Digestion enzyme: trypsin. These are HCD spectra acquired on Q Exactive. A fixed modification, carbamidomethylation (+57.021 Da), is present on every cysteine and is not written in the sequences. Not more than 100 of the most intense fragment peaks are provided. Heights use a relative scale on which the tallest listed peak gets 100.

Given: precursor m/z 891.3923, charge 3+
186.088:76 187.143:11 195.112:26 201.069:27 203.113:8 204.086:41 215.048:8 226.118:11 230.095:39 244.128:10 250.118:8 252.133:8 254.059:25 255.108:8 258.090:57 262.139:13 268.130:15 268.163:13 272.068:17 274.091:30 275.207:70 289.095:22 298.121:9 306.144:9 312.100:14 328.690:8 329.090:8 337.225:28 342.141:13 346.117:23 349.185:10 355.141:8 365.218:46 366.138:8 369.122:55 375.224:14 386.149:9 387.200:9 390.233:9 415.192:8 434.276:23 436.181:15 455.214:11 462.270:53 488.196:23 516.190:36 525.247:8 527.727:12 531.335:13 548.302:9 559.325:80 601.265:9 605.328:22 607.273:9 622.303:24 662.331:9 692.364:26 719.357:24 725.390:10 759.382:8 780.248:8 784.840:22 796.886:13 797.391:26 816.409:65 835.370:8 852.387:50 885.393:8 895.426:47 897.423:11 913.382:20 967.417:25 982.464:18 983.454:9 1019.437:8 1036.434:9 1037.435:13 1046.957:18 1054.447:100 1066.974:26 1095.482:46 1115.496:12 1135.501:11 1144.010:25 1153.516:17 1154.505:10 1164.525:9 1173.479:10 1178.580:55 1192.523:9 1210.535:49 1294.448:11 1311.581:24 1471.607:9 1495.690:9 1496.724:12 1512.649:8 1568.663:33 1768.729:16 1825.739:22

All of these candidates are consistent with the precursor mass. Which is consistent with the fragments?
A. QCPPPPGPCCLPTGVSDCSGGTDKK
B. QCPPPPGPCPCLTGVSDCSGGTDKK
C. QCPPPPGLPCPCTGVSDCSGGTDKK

Select C (QCPPPPGLPCPCTGVSDCSGGTDKK).

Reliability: 0.99
Identified fragments: {"GVS-H2O internal": 226.118, "GVS internal": 244.128, "PPG internal": 252.133, "PGL internal": 268.163, "b_2-NH3": 272.068, "y_2": 275.207, "b_2": 289.095, "PPPG internal": 349.185, "CPP internal": 355.141, "PPGL internal": 365.218, "b_3-NH3": 369.122, "b_3": 386.149, "y_3": 390.233, "PPPGL internal": 462.270, "PGLPC internal": 525.247, "y_10 2+": 527.727, "y_5": 548.302, "PPPPGL internal": 559.325, "y_6": 605.328, "PPGLPC internal": 622.303, "y_7": 692.364, "y_15 2+": 784.840, "y_8-NH3": 835.370, "y_8": 852.387, "precursor-H2O 3+": 885.393, "y_17 2+": 913.382, "y_9": 967.417, "y_10-H2O": 1036.434, "y_20 2+": 1046.957, "y_10": 1054.447, "y_21 2+": 1095.482, "y_11-H2O": 1135.501, "y_22 2+": 1144.010, "y_11": 1153.516, "y_23 2+": 1192.523, "y_12": 1210.535, "y_13": 1311.581, "y_14": 1471.607, "y_15": 1568.663, "y_17": 1825.739}